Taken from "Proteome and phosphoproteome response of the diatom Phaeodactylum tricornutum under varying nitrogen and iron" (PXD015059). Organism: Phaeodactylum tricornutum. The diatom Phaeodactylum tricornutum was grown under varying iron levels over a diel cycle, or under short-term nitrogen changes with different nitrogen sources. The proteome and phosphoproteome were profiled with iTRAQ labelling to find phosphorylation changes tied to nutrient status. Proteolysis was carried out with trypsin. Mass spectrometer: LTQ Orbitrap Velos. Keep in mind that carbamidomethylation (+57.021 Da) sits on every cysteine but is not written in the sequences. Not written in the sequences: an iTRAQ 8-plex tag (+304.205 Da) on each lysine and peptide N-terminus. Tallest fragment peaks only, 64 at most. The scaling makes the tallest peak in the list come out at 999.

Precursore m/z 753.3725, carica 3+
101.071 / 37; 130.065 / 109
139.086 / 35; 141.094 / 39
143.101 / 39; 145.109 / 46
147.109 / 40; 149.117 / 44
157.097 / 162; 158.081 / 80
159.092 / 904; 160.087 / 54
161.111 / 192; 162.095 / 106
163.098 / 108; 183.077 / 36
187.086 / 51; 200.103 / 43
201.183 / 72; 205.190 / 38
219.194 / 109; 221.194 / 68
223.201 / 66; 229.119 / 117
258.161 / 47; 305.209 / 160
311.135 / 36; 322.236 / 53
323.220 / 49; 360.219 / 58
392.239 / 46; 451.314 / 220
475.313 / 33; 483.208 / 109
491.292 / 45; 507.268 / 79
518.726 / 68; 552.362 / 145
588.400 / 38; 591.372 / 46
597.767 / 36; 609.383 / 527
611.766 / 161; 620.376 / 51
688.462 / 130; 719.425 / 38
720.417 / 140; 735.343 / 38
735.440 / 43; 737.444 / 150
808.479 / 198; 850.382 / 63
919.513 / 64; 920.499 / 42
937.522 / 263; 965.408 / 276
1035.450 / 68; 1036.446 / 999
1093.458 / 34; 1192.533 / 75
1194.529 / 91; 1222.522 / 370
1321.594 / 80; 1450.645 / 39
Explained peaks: {"y(1) +K": 451.314, "y(2) +T": 552.362, "y(3) +G": 609.383, "y(4) +Q": 737.444, "y(5) +A": 808.479, "y(6) +E": 937.522, "b(1) +S": 392.239, "b(2) +D": 507.268, "b(4) +NN": 735.343, "b(5) +D": 850.382, "b(6) +D": 965.408, "b(7) +A": 1036.446, "b(8) +W": 1222.522, "b(9) +V": 1321.594, "b(10) +E": 1450.645, "y(3)-H2O": 591.372, "y(4)-H2O": 719.425, "y(4)-NH3": 720.417, "y(4)-H2O 2+": 360.219, "y(6)-H2O": 919.513, "y(6)-NH3": 920.499, "a(8)": 1194.529, "int AQ": 200.103, "int VE": 229.119, "imm Q": 101.071, "imm W": 159.092, "tag ion": 305.209}
Shortlist: {"SDNNDDAWVEAQGTK": 0.99}
Calculated mass: 2257.1072 Da; Cleavages seen: 13 of 14; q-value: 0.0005; Protein: Heat shock protein 70 (PTTT1_LOCUS3339, A0A8J9X113); Taxon: Phaeodactylum tricornutum; Measured neutral mass: 2257.096 Da; Order taken from the database: none